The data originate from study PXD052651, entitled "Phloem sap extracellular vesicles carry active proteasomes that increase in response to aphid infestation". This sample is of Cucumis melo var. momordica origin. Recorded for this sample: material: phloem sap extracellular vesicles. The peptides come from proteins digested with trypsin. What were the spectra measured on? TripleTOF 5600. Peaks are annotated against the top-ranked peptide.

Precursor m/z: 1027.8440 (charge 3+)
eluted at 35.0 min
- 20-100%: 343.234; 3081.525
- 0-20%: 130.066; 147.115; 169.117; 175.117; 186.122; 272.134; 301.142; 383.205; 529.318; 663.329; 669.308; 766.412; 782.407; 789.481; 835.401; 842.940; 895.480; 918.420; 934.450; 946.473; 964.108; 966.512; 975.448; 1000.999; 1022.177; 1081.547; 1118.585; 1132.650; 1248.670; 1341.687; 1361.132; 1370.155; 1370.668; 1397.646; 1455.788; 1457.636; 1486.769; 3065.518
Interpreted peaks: 147.115 (y(1) +K), 343.234 (y(3) +PV), 529.318 (y(4) +W), 789.481 (y(6) +LF), 1132.650 (y(9) +KNT), 1455.788 (y(12) +AHD), 842.940 (y(14)^2 +QT), 1000.999 (y(17)^2 +SND), 272.134 (b(2) +RD), 669.308 (b(5) +PNW), 782.407 (b(6) +I), 895.480 (b(7) +L), 966.512 (b(8) +A), 1081.547 (b(9) +D), 1397.646 (b(12) +SND), 975.448 (b(17)^2), 1370.155 (b(23)^2), 1361.132 (b(23)-H2O^2), 1022.177 (precursor-NH3^3), 3081.525 (precursor)
Interpretation: RDPNWILADSNDQTAHDKNTLFWPVK [99%]
Modifications: none
Elemental formula: C138H205N39O42
Monoisotopic mass: 3080.5104 Da
Precursor mass error: -0.1 ppm
Intensity explained: 75%
Residues the ladder does not order: R1-D2, P3-W5, S10-D12, Q13-T14, A15-D17, K18-T20, L21-F22, P24-V25